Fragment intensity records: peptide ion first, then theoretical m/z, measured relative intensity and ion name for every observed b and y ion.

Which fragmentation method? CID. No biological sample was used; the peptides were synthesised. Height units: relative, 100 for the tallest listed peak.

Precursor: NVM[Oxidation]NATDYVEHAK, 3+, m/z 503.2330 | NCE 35
```
214.119 ... 4 <b2>
373.695 ... 4 <y6++>
431.209 ... 2 <y7++>
475.197 ... 1 <b4>
481.733 ... 6 <y8++>
484.251 ... 4 <y4>
517.251 ... 1 <y9++>
546.234 ... 2 <b5>
574.273 ... 11 <y10++>
583.320 ... 3 <y5>
647.790 ... 100 <y11++>
697.324 ... 5 <y12++>
746.383 ... 2 <y6>
762.309 ... 2 <b7>
861.410 ... 2 <y7>
```

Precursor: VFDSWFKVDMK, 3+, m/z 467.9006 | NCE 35
```
147.113 ... 2 <y1>
247.144 ... 16 <b2>
278.153 ... 34 <y2>
310.675 ... 1 <y5++>
362.171 ... 3 <b3>
393.180 ... 2 <y3>
449.203 ... 19 <b4>
455.727 ... 7 <b7++>
492.249 ... 2 <y4>
520.765 ... 11 <y8++>
562.774 ... 51 <b9++>
578.279 ... 100 <y9++>
628.294 ... 2 <b10++>
635.282 ... 2 <b5>
651.813 ... 97 <y10++>
782.351 ... 2 <b6>
910.446 ... 1 <b7>
```

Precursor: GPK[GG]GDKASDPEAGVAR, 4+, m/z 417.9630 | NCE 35
```
173.116 ... 2 <y3++>
175.119 ... 1 <y1>
199.113 ... 1 <b3++>
201.627 ... 10 <y4++>
237.145 ... 27 <y5++>
246.156 ... 32 <y2>
345.224 ... 17 <y3>
349.185 ... 7 <b6++>
350.193 ... 10 <y7++>
356.509 ... 7 <b10+++>
367.528 ... 1 <y11+++>
384.704 ... 19 <b7++>
399.523 ... 70 <b11+++>
402.246 ... 74 <y4>
405.870 ... 2 <y12+++>
407.706 ... 11 <y8++>
423.202 ... 5 <b12+++>
428.220 ... 2 <b8++>
442.209 ... 19 <b13+++>
451.222 ... 3 <y9++>
473.283 ... 46 <y5>
475.232 ... 10 <b14+++>
485.733 ... 37 <b9++>
486.741 ... 6 <y10++>
498.911 ... 2 <b15+++>
534.259 ... 8 <b10++>
598.781 ... 100 <b11++>
634.299 ... 16 <b12++>
662.810 ... 29 <b13++>
```

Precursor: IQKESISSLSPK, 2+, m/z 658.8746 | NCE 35
```
242.150 ... 19 <b2>
244.166 ... 10 <y2>
331.198 ... 11 <y3>
370.245 ... 5 <b3>
444.282 ... 3 <y4>
499.287 ... 23 <b4>
531.314 ... 9 <y5>
537.295 ... 4 <b10++>
538.303 ... 100 <y10++>
585.822 ... 3 <b11++>
586.320 ... 6 <b5>
602.333 ... 16 <y11++>
618.346 ... 28 <y6>
699.404 ... 9 <b6>
731.430 ... 12 <y7>
786.436 ... 4 <b7>
818.462 ... 46 <y8>
873.468 ... 2 <b8>
947.504 ... 80 <y9>
986.552 ... 10 <b9>
1073.584 ... 18 <b10>
1075.599 ... 92 <y10>
1170.636 ... 1 <b11>
```

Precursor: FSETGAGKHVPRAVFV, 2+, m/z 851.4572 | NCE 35
```
522.219 ... 1 <b5>
555.333 ... 2 <y10++>
591.361 ... 6 <y5>
593.257 ... 4 <b6>
619.362 ... 6 <y12++>
634.331 ... 3 <b12++>
650.278 ... 3 <b7>
669.886 ... 35 <y13++>
688.414 ... 100 <y6>
719.383 ... 58 <b14++>
734.407 ... 16 <y14++>
778.373 ... 16 <b8>
787.482 ... 29 <y7>
792.918 ... 48 <b15++>
915.432 ... 2 <b9>
924.541 ... 64 <y8>
1014.500 ... 58 <b10>
1052.636 ... 8 <y9>
1109.658 ... 21 <y10>
1111.553 ... 3 <b11>
1180.695 ... 4 <y11>
1237.716 ... 7 <y12>
1338.764 ... 4 <y13>
```